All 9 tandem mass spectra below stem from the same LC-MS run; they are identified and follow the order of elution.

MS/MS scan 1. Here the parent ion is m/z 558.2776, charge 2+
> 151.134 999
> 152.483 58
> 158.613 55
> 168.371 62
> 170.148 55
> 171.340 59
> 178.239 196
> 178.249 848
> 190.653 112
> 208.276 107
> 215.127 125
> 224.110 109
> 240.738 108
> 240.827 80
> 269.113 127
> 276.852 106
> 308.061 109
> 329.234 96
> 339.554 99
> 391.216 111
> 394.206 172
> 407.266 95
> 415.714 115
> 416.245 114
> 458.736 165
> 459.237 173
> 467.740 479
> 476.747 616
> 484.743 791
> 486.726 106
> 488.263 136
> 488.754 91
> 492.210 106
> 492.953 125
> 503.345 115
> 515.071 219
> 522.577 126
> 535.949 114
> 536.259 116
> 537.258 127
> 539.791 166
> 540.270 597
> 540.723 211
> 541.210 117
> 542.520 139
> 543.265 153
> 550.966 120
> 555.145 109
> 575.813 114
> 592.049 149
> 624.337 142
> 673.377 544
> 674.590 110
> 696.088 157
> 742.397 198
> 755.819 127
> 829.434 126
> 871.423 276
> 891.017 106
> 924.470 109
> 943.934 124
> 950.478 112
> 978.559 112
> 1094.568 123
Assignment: FPSRGKSSSY
Probability correct: 0.99
Competing matches: none
Bond coverage: 6 of 9 | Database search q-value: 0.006 | Order taken from the database: S3-R4, G5-K6
Assignments:
269.113,y2
415.714,b8-17^2+
458.736,b9-18^2+
459.237,b9-18^2+ isotope
467.740,b9^2+
484.743,y9^2+
488.263,b4
673.377,b6
742.397,b7-18
829.434,b8-18
871.423,y8

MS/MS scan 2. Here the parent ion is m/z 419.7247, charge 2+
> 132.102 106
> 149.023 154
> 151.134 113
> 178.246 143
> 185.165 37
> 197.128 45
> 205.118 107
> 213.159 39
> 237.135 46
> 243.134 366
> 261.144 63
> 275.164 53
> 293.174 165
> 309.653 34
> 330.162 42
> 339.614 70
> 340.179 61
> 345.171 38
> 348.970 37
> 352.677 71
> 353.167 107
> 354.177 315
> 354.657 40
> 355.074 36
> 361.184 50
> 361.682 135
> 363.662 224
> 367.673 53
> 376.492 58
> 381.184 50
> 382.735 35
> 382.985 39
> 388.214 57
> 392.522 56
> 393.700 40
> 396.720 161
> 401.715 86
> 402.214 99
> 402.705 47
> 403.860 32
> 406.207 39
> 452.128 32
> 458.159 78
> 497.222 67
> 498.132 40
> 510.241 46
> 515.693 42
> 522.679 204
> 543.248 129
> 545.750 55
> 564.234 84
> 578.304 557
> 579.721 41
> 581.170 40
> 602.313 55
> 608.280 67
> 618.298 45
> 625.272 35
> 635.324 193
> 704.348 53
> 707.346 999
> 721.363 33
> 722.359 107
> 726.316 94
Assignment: VHQGGVEL
Probability correct: 0.90
Competing matches: none
Bond coverage: 3 of 7 | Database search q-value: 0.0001 | Order taken from the database: V1-H2, Q3-V6
Assignments:
132.102,y1
237.135,b2
243.134,y2-18
261.144,y2
345.171,b7-18^2+
354.177,b7^2+
361.184,y7-18^2+
578.304,b6
602.313,y6
707.346,b7
721.363,y7-18

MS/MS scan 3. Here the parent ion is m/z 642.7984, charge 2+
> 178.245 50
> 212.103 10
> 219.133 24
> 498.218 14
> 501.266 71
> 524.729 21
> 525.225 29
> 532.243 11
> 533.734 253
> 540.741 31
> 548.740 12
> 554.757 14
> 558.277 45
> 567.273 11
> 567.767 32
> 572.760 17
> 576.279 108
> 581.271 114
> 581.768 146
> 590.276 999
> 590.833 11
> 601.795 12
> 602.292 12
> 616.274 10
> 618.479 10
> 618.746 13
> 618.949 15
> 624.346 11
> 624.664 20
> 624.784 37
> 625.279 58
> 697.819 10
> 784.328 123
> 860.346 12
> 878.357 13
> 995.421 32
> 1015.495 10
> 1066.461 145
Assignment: VAHVDDM(ox)PNALS
Probability correct: 0.90
Competing matches: none
Bond coverage: 5 of 11 | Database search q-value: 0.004 | Order taken from the database: V1-V4, D5-M7, P8-N9
Assignments:
212.103,PN internal
219.133,y2
498.218,b9^2+
501.266,y5
524.729,b10-18^2+
525.225,b10-17^2+
533.734,b10^2+
548.740,y10-18^2+
581.271,b11-18^2+
581.768,b11-17^2+
590.276,b11^2+
784.328,b7
860.346,y8-18
878.357,y8
995.421,b9
1066.461,b10

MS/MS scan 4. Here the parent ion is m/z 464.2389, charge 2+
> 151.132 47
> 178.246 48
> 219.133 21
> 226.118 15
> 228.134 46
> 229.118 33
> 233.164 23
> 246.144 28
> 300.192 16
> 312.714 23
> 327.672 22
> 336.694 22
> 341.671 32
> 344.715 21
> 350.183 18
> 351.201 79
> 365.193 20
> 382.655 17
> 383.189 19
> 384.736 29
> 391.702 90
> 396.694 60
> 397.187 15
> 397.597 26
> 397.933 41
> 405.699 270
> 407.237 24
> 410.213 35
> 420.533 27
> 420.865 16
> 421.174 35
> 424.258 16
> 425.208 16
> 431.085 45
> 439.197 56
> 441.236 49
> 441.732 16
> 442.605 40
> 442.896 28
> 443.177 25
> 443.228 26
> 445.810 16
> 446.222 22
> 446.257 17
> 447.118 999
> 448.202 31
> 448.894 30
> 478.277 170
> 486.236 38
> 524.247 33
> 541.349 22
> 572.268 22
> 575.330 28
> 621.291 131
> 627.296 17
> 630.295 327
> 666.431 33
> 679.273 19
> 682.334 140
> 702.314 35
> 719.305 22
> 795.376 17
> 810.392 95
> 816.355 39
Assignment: MHSIGGVQV
Probability correct: 0.90
Competing matches: none
Bond coverage: 2 of 8 | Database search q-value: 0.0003 | Order taken from the database: M1-V7
Assignments:
228.134,y2-18
229.118,y2-17
246.144,y2
341.671,b7^2+
396.694,b8-18^2+
397.187,b8-17^2+
405.699,b8^2+
682.334,b7
810.392,b8
Probably mixed in: NHILPPM(ox)DHSTI, 3+, precursor 464.23. Ions: b3 365.193, b4 478.277, y5 572.268, b5 575.330, y6 719.305, y7 816.355

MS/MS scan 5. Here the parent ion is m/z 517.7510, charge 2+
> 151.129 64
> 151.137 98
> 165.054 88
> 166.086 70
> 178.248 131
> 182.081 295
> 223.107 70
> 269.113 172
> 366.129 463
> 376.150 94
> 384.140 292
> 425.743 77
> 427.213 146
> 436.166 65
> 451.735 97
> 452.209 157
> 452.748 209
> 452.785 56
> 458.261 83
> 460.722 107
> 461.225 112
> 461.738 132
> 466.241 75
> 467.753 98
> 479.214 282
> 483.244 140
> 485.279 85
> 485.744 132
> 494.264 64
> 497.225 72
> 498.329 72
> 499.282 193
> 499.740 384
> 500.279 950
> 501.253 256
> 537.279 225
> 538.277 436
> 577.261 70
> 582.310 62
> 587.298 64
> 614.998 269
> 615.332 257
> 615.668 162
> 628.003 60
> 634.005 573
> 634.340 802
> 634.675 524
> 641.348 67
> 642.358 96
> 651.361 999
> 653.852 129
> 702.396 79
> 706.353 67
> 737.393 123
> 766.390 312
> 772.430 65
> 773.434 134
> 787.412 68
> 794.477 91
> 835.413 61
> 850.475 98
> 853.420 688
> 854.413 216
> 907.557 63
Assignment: HVGPFIDSY
Probability correct: 0.99
Competing matches: none
Bond coverage: 4 of 8 | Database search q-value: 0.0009 | Order taken from the database: H1-F5
Assignments:
182.081,y1
269.113,y2
366.129,y3-18
384.140,y3
427.213,b8^2+
479.214,y4-18
497.225,y4
538.277,b5
651.361,b6
766.390,b7
835.413,b8-18
853.420,b8

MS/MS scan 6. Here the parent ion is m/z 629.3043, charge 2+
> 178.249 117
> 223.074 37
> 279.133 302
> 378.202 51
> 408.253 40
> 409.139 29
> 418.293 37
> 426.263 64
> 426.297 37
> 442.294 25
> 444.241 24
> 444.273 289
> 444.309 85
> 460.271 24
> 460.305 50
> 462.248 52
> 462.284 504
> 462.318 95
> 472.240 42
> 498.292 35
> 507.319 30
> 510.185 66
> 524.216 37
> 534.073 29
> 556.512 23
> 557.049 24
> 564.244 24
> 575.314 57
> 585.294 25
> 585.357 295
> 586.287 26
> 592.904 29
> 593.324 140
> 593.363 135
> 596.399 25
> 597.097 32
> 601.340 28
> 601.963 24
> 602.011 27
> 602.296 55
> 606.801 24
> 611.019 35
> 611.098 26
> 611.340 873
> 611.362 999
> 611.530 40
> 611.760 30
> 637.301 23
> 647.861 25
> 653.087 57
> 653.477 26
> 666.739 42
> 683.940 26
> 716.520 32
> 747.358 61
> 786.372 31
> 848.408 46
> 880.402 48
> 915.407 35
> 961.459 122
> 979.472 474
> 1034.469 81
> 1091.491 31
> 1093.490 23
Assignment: SALAEGSTYVPY
Probability correct: 0.90
Competing matches: none
Bond coverage: 4 of 11 | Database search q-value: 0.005 | Order taken from the database: S1-A4, G6-Y9, P11-Y12
Assignments:
279.133,y2
378.202,y3
444.241,a5
472.240,b5
786.372,y7
880.402,b9
915.407,y8
961.459,b10-18
979.472,b10

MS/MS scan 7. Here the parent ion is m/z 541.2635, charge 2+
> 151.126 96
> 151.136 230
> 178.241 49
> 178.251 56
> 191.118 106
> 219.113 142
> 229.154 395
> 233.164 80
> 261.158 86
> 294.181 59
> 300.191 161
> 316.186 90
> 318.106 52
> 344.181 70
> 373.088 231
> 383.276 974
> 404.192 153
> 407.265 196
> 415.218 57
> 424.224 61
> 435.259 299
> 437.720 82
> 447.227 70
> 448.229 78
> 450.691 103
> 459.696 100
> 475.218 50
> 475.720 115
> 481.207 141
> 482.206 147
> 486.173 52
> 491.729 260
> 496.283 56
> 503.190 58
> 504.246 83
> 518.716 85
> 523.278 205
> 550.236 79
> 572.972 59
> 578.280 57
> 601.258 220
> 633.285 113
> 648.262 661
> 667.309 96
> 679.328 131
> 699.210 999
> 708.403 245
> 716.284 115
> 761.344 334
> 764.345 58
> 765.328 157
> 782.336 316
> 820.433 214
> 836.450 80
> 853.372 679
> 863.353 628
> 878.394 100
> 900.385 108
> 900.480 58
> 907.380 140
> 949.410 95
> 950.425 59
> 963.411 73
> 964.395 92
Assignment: FLDQYDAPL
Probability correct: 0.99
Competing matches: none
Bond coverage: 6 of 8 | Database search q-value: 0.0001 | Order taken from the database: F1-L2, D3-Q4
Assignments:
229.154,y2
233.164,a2
261.158,b2
300.191,y3
415.218,y4
504.246,b4
578.280,y5
667.309,b5
782.336,b6
853.372,b7
950.425,b8

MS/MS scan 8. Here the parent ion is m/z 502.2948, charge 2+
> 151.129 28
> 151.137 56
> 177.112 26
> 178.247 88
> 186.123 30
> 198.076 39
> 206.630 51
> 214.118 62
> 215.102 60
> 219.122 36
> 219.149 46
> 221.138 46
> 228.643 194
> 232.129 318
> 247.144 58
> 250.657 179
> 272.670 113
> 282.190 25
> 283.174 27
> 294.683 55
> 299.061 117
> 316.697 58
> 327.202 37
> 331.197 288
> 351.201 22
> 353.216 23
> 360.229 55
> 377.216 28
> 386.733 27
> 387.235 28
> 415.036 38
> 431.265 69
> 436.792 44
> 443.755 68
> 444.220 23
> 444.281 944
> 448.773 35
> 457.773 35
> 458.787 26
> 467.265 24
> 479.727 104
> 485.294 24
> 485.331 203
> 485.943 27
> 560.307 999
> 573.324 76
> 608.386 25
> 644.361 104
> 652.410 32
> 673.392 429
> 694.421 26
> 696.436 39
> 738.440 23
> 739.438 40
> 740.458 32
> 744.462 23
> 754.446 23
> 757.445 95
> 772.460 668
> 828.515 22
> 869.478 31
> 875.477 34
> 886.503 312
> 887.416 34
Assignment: FVIAELVNV
Probability correct: 0.99
Competing matches: none
Bond coverage: 7 of 8 | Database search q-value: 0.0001 | Order taken from the database: F1-V2
Assignments:
214.118,y2-18
215.102,y2-17
219.149,a2
232.129,y2
247.144,b2
327.202,LVN internal
331.197,y3
360.229,b3
431.265,b4
444.281,y4
560.307,b5
573.324,y5
644.361,y6
673.392,b6
739.438,y7-18
744.462,a7
754.446,b7-18
757.445,y7
772.460,b7
869.478,b8-17
886.503,b8

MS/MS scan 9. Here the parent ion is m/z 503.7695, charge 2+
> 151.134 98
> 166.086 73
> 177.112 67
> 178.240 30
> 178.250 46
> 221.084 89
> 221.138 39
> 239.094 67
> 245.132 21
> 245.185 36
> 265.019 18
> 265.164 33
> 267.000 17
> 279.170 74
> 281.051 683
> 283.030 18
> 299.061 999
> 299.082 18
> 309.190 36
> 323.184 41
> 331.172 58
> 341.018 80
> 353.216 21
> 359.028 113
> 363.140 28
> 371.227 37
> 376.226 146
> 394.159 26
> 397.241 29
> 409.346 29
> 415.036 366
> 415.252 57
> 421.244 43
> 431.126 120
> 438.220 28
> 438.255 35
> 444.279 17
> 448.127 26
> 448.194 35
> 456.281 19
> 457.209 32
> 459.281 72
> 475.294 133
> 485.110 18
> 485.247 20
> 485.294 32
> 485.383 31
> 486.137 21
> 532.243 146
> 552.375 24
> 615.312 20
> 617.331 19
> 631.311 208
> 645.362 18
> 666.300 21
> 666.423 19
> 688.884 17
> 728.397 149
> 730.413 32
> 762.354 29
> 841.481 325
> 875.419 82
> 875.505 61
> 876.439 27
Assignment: SMVDVVMLL
Probability correct: 0.90
Competing matches: none
Bond coverage: 3 of 8 | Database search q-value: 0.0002 | Order taken from the database: S1-V5
Assignments:
245.185,y2
376.226,y3
475.294,y4
532.243,b5
631.311,b6
762.354,b7

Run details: Sampled organism(s): Homo sapiens. The sample: material: CD34-enriched hematopoietic progenitor cells from mobilized blood; clinical group: benign (no hematological malignancy); extract: HLA class I peptides (W6/32 immunoaffinity); method: nano-LC-MS/MS, Orbitrap Fusion Lumos, CID, positive. No enzymatic digestion preceded the measurement of these peptides. The method of fragmentation was CID.